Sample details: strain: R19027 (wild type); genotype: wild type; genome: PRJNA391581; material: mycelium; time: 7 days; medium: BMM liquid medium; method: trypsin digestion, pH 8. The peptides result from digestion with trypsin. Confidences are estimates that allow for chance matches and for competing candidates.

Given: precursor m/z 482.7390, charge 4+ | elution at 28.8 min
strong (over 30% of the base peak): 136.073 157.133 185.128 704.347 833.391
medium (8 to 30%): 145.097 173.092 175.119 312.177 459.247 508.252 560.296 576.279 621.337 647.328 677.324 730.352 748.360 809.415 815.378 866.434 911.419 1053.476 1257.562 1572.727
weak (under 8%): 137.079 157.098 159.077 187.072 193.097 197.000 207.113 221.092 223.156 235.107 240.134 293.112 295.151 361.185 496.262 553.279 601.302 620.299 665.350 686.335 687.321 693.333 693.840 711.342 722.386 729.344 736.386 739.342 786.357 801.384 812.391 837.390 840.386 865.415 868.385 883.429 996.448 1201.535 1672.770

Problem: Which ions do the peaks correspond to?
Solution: int(AT-CO) (145.097), a2 (157.133), int(TG) (159.077), int(AT) (173.092), y1 (175.119), b2 (185.128), int(GE) (187.072), int(GY-CO) (193.097), int(GY) (221.092), int(YE) (293.112), y2-NH3 (295.151), y2 (312.177), y3 (459.247), y4 (560.296), y5 (647.328), y6-H2O (686.335), y6-NH3 (687.321), y12 2+ (693.333), y6 (704.347), y14 2+ (786.357), y7-H2O (815.378), y7 (833.391), y8 (996.448), y9 (1053.476), y11 (1257.562), y15 (1672.770)

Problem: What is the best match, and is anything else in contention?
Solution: ALATGEKGFGYEGSTFHR - firm, 99%
Likely also present: VGSTIFGER, charge 2, m/z 483.26; its peaks: b2 (157.098), y3 (361.185), y4 (508.252), y5 (621.337), y6 (722.386), y7 (809.415), y8 (866.434)